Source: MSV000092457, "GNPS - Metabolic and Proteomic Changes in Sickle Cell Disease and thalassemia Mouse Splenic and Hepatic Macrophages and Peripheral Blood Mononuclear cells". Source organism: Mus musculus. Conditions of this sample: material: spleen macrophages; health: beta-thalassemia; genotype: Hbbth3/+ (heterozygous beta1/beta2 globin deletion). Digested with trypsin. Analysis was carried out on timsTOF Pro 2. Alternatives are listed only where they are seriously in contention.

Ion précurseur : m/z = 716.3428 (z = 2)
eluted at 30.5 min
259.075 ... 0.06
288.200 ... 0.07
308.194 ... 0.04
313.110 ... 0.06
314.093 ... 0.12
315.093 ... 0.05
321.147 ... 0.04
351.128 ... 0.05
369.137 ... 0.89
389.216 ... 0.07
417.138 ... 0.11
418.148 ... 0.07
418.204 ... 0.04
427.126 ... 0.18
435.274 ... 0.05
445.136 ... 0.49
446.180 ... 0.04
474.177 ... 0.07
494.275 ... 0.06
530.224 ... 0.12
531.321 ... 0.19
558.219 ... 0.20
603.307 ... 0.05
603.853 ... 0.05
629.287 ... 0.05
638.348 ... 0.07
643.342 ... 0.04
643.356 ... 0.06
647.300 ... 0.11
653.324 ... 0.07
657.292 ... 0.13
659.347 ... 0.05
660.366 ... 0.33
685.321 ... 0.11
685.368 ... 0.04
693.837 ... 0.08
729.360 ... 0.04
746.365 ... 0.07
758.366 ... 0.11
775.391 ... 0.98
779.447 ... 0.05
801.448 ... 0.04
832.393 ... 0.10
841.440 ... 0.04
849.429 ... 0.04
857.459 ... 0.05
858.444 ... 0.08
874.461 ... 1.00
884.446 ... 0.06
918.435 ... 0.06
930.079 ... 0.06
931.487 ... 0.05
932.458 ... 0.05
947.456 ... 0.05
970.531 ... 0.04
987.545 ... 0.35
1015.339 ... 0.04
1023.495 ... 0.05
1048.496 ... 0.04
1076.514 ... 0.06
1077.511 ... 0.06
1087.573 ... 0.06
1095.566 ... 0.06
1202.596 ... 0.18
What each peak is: {"314.09": "b3", "427.13": "b4-H2O", "445.14": "b4", "494.28": "y8++", "530.22": "a5", "531.32": "y4", "558.22": "b5", "603.31": "y10++", "643.34": "y5-NH3", "657.29": "b6", "660.37": "y5", "758.37": "y6-NH3", "775.39": "y6", "874.46": "y7", "987.55": "y8"}
Interpretation: (-17.03)-QDSMLVDELRDK (99%)
Modified residues: cyclisation to pyroglutamate on the N-terminus
Formula: C59H98N16O23S
Monoisotopic mass: 1430.6711 Da
Precursor error: -0.1 ppm
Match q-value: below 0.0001
Protein match: Eosinophil peroxidase (Epx, P49290)
Location: 533-544
Taxon: Mus musculus